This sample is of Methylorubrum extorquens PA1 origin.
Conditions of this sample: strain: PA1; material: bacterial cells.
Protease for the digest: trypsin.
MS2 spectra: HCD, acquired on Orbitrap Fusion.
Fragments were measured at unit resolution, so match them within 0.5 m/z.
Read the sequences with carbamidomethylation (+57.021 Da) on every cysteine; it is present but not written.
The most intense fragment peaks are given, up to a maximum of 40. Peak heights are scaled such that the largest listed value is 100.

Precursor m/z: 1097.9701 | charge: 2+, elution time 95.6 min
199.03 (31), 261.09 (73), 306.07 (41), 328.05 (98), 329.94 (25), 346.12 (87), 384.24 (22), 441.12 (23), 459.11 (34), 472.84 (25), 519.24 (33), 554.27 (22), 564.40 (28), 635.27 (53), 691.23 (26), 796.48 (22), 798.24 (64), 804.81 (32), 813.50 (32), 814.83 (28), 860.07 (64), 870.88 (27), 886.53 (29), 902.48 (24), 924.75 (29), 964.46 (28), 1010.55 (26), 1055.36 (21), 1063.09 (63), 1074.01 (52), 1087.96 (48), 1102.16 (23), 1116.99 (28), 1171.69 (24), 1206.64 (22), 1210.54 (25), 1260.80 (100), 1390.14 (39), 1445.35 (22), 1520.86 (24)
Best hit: ESEMPTMESYLVYAEEMR
Certainty: 99%
Molecular formula: C93H143N21O34S3
Calculated mass: 2193.9268 Da
Bond coverage: 9 of 17
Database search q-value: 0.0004
Source protein: LysR family transcriptional regulator (BK022_18770, A0A1S1NXM7)
Fragment matches: 199.03 = b2-H2O, 306.07 = y2, 328.05 = b3-H2O, 346.12 = b3, 459.11 = b4-H2O, 564.40 = y4, 635.27 = y5, 798.24 = y6, 860.07 = y14 2+, 1010.55 = y8, 1260.80 = y10, 1520.86 = y12